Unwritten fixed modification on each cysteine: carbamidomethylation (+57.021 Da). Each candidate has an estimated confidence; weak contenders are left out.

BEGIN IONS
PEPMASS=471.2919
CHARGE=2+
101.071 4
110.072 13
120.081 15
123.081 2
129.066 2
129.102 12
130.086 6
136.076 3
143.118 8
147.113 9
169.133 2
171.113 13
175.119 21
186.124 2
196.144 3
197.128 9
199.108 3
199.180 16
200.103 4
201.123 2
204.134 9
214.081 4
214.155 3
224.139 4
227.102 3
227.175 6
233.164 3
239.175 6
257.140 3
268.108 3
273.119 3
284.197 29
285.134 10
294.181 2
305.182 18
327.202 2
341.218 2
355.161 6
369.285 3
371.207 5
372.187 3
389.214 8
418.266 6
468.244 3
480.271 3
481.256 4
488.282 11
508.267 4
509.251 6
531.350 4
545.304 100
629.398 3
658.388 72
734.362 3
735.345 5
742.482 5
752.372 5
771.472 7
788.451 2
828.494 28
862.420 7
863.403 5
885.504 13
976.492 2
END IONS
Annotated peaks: 143.118 (a(2)), 171.113 (b(2)), 175.119 (y(1)), 199.180 (internal II-CO), 227.175 (internal II), 273.119 (y(2)-NH3), 284.197 (b(3)), 341.218 (internal GIIG), 372.187 (y(3)-NH3), 389.214 (y(3)), 488.282 (y(4)), 545.304 (y(5)), 658.388 (y(6)), 771.472 (y(7)), 828.494 (y(8))
First choice: LGIIGVVN(+0.98)R
Confidence in the match: 0.99
Mods: deamidation on N8
Molecular formula: C42H76N12O12
Calculated mass: 940.5706 Da
Intensity explained: 56%
Bonds covered: 7 of 8
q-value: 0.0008
Protein match: Dynamin-1-like protein (DNM1L, O00429)
Residues: 239-247
Taxon: Homo sapiens
Observed mass: 940.569 Da

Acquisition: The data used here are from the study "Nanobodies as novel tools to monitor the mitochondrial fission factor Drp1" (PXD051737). The sample under study is from Homo sapiens. The sample: strain: U2OS; material: cell lysate pull-down (bound fraction); extract: nanotrap immunoprecipitation. The peptides come from proteins digested with trypsin. The instrument used was Q Exactive HF. The software merged each recognised isotope cluster into one peak at charge 1.